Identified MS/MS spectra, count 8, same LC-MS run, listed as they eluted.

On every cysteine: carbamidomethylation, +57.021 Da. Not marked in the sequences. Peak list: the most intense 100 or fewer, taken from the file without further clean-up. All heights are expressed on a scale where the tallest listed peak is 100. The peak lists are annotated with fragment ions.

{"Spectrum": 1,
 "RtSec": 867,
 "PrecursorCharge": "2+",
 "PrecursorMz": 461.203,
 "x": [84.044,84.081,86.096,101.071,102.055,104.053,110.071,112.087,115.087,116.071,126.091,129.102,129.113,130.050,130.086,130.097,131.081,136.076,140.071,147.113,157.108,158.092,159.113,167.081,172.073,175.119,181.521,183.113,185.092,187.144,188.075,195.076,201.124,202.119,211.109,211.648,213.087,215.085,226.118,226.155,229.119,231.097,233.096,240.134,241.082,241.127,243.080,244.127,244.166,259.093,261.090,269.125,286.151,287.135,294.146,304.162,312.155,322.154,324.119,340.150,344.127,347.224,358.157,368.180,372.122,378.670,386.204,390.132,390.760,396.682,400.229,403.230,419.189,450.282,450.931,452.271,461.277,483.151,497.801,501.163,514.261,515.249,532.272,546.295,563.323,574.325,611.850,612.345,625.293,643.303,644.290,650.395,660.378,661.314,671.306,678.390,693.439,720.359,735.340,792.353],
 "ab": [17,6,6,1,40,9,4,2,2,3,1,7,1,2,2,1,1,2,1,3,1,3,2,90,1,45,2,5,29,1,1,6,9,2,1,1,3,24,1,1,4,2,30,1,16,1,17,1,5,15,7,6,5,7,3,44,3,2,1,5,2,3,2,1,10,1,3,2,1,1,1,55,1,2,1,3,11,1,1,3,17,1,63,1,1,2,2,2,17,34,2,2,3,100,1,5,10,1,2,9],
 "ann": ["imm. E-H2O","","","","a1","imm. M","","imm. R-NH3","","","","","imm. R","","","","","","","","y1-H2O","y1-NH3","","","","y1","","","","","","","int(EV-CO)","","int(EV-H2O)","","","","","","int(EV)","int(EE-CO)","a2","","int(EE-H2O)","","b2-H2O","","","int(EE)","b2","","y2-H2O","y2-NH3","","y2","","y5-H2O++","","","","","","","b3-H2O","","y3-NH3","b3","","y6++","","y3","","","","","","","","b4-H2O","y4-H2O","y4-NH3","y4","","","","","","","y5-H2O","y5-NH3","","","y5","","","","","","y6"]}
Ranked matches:
- EMEEVER - near certain, 99%
Monoisotopic mass: 920.3909 Da
Cleavages seen: 6 of 6
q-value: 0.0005
Protein match: Peptidase M16 family potein, putative (TGME49_236210, A0A125YS93)
Species: Toxoplasma gondii

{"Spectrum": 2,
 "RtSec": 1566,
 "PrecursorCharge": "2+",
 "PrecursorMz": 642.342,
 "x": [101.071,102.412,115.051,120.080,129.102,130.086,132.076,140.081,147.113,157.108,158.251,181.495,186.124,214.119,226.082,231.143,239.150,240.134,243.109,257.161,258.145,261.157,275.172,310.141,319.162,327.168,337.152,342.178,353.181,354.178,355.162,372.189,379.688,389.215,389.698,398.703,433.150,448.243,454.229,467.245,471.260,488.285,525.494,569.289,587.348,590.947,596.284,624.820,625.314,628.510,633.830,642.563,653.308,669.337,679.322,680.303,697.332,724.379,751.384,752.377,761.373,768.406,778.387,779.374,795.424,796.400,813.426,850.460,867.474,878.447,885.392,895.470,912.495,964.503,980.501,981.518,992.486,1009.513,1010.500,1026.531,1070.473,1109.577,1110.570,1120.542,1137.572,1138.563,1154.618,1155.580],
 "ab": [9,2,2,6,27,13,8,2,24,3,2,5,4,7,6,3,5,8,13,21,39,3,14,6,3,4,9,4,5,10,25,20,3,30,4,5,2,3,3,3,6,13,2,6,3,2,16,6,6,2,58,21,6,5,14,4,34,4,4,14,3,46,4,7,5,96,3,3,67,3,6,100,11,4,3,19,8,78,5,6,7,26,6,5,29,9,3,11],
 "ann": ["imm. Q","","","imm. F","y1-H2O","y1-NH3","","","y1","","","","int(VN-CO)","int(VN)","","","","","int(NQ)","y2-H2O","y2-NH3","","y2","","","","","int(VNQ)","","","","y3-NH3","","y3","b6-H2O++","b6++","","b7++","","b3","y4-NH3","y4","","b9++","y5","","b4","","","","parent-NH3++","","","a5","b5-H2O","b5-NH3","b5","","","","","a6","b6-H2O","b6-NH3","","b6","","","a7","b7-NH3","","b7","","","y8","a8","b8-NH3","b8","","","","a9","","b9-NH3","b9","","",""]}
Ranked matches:
- RFYETVVNQK - near certain, 99%
Monoisotopic mass: 1282.6670 Da
Cleavages seen: 8 of 9
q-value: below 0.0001
Protein match: Elongation factor 1-gamma, putative (TGME49_300140, A0A125YG45)
Species: Toxoplasma gondii

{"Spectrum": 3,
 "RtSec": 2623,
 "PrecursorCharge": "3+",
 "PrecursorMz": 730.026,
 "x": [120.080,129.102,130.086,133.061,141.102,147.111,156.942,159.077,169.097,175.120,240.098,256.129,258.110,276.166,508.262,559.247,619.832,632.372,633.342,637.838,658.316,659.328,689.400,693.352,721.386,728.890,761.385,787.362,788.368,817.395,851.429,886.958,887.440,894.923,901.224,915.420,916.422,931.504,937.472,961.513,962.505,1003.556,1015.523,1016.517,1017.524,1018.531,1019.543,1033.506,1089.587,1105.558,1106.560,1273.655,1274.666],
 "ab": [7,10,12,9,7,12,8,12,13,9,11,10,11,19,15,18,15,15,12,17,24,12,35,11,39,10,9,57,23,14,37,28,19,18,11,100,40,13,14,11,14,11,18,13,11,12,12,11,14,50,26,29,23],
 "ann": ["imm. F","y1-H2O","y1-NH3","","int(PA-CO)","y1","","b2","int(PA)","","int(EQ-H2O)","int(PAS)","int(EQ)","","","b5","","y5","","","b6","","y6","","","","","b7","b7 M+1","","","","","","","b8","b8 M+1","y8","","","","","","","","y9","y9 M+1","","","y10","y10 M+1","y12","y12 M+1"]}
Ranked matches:
- GTRDEVEQPASSNQGPQFLK - near certain, 99%
Monoisotopic mass: 2187.0556 Da
Cleavages seen: 11 of 19
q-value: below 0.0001
Protein match: Prenylcysteine oxidase (TGME49_236010, S8ETF6)
Species: Toxoplasma gondii

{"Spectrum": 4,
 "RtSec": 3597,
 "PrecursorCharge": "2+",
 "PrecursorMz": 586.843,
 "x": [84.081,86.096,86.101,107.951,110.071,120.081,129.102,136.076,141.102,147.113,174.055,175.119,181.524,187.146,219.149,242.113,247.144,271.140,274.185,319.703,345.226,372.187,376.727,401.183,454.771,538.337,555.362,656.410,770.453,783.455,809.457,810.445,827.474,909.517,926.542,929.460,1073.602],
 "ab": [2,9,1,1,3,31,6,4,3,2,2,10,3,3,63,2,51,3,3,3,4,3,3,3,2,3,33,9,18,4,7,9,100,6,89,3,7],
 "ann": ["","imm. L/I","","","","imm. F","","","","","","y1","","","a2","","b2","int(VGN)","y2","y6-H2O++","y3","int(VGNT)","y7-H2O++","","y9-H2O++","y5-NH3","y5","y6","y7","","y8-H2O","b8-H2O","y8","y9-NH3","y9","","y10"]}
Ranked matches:
- VFVGNTPLAVR - near certain, 99%
Monoisotopic mass: 1171.6713 Da
Cleavages seen: 9 of 10
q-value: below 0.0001
Protein match: RNA recognition motif-containing protein (TGME49_304760, S8GDK9)
Species: Toxoplasma gondii

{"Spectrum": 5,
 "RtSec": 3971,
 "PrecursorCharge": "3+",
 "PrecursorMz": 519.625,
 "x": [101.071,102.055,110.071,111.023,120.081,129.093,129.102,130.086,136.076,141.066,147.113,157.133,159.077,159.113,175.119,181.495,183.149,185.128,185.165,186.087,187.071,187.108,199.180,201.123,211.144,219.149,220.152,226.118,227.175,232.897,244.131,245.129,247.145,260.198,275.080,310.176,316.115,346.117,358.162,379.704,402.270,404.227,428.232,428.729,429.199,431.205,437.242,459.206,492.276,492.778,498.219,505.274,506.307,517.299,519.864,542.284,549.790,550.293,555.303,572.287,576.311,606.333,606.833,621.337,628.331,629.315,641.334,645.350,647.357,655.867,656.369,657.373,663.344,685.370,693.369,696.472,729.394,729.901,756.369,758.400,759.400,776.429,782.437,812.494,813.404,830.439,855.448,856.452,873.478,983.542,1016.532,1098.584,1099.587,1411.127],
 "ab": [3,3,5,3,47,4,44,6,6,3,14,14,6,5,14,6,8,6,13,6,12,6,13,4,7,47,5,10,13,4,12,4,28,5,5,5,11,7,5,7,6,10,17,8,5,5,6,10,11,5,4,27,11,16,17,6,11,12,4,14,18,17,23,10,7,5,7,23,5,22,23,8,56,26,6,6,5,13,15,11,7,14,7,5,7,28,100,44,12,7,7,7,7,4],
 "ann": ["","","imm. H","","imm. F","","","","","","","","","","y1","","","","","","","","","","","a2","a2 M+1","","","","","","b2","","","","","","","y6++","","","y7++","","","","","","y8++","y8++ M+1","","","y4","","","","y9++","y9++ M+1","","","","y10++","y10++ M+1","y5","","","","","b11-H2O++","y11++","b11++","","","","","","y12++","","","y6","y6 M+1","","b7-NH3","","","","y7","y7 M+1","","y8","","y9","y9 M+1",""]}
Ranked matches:
- VFVLDKPHDLFAR - near certain, 99%
Monoisotopic mass: 1555.8511 Da
Cleavages seen: 11 of 12
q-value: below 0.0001
Protein match: Regulator of chromosome condensation (RCC1) repeat-containing protein (TGME49_310290, S8ES19)
Species: Toxoplasma gondii
Looks chimeric with: ADELLSVGQQDAALK [z=3] - 147.113 is y1, 187.071 is b2, 260.198 is y2, 316.115 is b3, 402.270 is y4, 429.199 is b4, 517.299 is y5, 542.284 is b5, 629.315 is b6, 830.439 is y8

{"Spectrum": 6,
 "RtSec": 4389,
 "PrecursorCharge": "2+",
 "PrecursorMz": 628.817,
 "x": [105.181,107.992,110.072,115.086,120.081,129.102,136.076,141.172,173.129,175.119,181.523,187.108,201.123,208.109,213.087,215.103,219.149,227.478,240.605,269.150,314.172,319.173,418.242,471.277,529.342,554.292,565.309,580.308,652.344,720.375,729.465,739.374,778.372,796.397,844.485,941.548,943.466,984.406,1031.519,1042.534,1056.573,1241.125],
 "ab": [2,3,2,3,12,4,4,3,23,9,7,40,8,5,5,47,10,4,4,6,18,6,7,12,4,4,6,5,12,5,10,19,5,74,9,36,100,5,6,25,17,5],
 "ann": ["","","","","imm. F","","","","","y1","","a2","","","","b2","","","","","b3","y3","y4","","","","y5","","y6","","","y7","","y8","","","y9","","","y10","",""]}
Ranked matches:
- DVVFGSSFVSGR - near certain, 99%
Monoisotopic mass: 1255.6197 Da
Cleavages seen: 9 of 11
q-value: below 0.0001
Protein match: Protein kinase (TGME49_231070, S8F667)
Species: Toxoplasma gondii

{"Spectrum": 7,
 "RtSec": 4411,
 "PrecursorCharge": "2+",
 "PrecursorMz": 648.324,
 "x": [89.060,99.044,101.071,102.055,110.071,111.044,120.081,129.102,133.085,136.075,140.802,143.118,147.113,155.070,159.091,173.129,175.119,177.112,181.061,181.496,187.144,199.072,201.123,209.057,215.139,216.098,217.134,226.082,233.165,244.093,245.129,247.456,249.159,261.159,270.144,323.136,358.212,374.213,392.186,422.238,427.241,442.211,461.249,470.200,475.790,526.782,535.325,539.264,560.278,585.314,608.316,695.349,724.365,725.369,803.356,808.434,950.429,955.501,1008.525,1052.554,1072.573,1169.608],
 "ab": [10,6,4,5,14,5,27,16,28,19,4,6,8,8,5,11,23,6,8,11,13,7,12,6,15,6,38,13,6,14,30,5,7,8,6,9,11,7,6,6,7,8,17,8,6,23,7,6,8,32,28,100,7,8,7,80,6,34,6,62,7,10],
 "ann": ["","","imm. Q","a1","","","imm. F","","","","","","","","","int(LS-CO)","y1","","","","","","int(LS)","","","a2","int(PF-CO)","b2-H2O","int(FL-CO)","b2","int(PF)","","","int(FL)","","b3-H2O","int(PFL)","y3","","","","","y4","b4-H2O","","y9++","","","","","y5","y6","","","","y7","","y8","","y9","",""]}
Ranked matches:
- ENPFLSFSQAR - near certain, 99%
Monoisotopic mass: 1294.6306 Da
Cleavages seen: 8 of 10
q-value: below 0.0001
Protein match: Glycerol-3-phosphate dehydrogenase (TGME49_263730, S8GML9)
Species: Toxoplasma gondii

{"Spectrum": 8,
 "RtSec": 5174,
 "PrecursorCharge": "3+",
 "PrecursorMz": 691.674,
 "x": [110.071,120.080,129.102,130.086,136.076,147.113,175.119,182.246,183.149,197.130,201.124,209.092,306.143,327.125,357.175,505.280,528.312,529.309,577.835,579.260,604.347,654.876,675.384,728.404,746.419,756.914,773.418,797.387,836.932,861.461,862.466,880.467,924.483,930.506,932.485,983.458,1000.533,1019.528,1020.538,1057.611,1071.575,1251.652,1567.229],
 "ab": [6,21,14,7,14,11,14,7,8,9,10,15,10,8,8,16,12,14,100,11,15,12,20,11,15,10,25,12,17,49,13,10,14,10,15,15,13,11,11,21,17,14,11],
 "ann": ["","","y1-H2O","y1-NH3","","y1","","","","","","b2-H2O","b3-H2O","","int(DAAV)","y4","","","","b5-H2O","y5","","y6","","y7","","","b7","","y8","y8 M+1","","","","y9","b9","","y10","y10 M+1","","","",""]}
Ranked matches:
- EPPLCSLEGASADAAVQMVK - near certain, 99%
Monoisotopic mass: 2071.9918 Da
Cleavages seen: 10 of 19
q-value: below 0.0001
Protein match: Transmembrane protein (TGME49_226710, S8F0Z6)
Species: Toxoplasma gondii

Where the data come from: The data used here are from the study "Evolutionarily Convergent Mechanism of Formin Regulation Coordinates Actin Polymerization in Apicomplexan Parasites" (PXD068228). Species of origin: Toxoplasma gondii ME49. Experimental condition: strain: ME49; extract: in-gel tryptic digest. Proteolysis was carried out with trypsin. The data come from Orbitrap Eclipse.